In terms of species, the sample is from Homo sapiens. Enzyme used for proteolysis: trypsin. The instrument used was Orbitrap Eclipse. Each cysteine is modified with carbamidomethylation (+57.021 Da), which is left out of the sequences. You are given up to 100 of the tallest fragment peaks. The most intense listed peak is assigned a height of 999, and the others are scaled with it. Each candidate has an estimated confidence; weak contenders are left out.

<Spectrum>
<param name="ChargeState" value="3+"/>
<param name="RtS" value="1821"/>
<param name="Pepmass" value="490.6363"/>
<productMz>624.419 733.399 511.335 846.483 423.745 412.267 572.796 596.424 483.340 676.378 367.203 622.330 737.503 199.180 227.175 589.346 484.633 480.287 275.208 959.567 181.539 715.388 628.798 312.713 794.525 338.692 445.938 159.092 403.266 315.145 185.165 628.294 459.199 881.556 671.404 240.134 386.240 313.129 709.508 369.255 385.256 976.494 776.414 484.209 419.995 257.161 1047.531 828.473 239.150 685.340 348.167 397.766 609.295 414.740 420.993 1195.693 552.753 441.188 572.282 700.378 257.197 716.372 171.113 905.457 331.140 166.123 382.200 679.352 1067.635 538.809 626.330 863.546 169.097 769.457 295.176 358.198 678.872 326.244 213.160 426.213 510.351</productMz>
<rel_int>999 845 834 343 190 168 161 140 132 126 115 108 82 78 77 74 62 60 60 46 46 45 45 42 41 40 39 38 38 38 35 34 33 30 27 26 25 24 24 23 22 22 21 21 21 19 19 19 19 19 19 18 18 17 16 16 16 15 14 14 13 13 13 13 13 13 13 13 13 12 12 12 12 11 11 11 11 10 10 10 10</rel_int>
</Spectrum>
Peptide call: RVVGVLLGSWQKK
ID confidence: 0.99
PTMs: none | Intensity explained: 86% | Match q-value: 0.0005 | Protein: 26S proteasome non-ATPase regulatory subunit 7 (PSMD7, P51665) | Position in protein: 34-46 | Precursor neutral mass: 1468.887 Da | Order taken from the database: R1-G4
Labelled peaks: 159.092 = imm. W | 171.113 = LG internal | 185.165 = VL-CO internal | 199.180 = LL-CO internal | 213.160 = VL internal | 227.175 = LL internal | 239.150 = b2-NH3 | 257.161 = QK internal | 257.197 = y2-H2O | 275.208 = y2 | 295.176 = y4++ | 312.713 = b6++ | 313.129 = GSW-H2O internal | 315.145 = WQ internal | 326.244 = VLL internal | 331.140 = GSW internal | 338.692 = y5++ | 358.198 = y6-H2O++ | 367.203 = y6++ | 369.255 = b7++ | 385.256 = y3-H2O | 386.240 = y3-NH3 | 397.766 = b8++ | 403.266 = y3 | 412.267 = b4 | 414.740 = y7-H2O++ | 423.745 = y7++ | 459.199 = GSWQ internal | 480.287 = y8++ | 483.340 = a5 | 484.633 = precursor-H2O+++ | 511.335 = b5 | 589.346 = y4 | 596.424 = a6 | 624.419 = b6 | 676.378 = y5 | 709.508 = a7 | 715.388 = y6-H2O | 716.372 = y6-NH3 | 733.399 = y6 | 737.503 = b7 | 794.525 = b8 | 828.473 = y7-H2O | 846.483 = y7 | 863.546 = b9-H2O | 881.556 = b9 | 959.567 = y8 | 1067.635 = b10 | 1195.693 = b11